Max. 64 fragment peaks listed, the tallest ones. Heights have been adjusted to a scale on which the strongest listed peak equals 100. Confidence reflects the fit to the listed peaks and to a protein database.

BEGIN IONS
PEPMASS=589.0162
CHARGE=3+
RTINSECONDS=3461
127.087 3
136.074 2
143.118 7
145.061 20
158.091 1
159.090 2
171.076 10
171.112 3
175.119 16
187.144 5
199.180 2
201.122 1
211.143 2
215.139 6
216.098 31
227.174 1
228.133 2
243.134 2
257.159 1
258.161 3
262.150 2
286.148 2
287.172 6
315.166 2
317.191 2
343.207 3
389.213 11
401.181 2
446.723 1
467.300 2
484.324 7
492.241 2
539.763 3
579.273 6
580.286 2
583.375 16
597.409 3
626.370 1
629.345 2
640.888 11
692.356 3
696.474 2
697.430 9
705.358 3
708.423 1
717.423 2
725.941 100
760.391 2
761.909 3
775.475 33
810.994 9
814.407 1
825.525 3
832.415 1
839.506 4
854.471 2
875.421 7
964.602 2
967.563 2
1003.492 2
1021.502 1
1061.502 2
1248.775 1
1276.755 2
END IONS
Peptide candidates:
  SGAVGLDALREVLPLVR (99%)
Modifications: none | Theoretical neutral mass: 1764.0258 Da | Error: +0.6 ppm | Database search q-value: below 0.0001 | From protein: L-threonylcarbamoyladenylate synthase (FRAAL5943, Q0RDA2) | Position in protein: 195-211 | Measured neutral mass: 1764.027 Da
Annotated peaks:
143.118,internal AV-28
145.061,b(2)
158.091,y(1)-17
171.112,internal AV
175.119,y(1)
211.143,internal LP
216.098,b(3)
228.133,internal GAV
257.159,y(2)-17
287.172,a(4)
315.166,b(4)
467.300,y(4)-17
484.324,y(4)
583.375,y(10)^2+
597.409,y(5)
640.888,y(11)^2+
696.474,y(6)
697.430,y(12)^2+
717.423,y(13)-17^2+
725.941,y(13)^2+
775.475,y(14)^2+
810.994,y(15)^2+
825.525,y(7)
839.506,y(16)^2+
964.602,y(8)-17

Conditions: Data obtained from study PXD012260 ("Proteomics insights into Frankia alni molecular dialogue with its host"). Taxon: Frankia alni ACN14a. Sample conditions: strain: ACN14a. For digestion, trypsin was used. For these measurements the instrument was Q Exactive.